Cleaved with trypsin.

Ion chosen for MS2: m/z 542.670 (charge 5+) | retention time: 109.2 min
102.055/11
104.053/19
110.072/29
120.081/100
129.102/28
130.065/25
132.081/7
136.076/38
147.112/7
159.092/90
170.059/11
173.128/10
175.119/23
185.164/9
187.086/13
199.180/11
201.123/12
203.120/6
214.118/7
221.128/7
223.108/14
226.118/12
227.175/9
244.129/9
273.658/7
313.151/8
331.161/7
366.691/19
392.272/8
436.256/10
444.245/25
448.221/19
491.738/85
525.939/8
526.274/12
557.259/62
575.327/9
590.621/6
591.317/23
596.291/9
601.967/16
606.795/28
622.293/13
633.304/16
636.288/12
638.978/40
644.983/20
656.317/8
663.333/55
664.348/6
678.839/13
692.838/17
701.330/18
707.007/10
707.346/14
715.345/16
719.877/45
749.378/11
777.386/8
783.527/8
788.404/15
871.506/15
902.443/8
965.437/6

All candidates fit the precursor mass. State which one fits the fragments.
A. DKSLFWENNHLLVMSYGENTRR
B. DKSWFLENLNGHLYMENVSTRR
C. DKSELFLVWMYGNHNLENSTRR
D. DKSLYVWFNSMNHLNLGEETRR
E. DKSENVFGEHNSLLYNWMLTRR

A (DKSLFWENNHLLVMSYGENTRR). Match counts for b and y ions: 23 for A, 7 for B, 3 for C, 4 for D and 3 for E.

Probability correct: 99%
Fragment matches: y1 +R at 175.119, y4(2+) +NTR at 273.658, y6(2+) +GE at 366.691, y7(2+) +Y at 448.221, y8(2+) +S at 491.738, y9(2+) +M at 557.259, y10(2+) +V at 606.795, y11(2+) +L at 663.333, y12(2+) +L at 719.877, y13(2+) +H at 788.404, y13(3+) at 525.939, y15(2+) +NN at 902.443, y15(3+) at 601.967, y16(3+) +E at 644.983, y17(3+) +W at 707.007, b2 +DK at 244.129, b3 +S at 331.161, b4 +L at 444.245, b5 +F at 591.317, b6 +W at 777.386, b10(2+) at 636.288, b11(2+) +L at 692.838, b12(2+) +L at 749.378, y6-NH3 at 715.345, y8-NH3 at 965.437, b2-H2O at 226.118, b3-H2O at 313.151, internal SL-CO at 173.128, internal LL-CO at 199.180, internal SL at 201.123, internal LL at 227.175, imm E at 102.055, imm M at 104.053, imm H at 110.072, imm F at 120.081, imm Y at 136.076, imm W at 159.092, y13(3+) 13C at 526.274, y17(3+) 13C at 707.346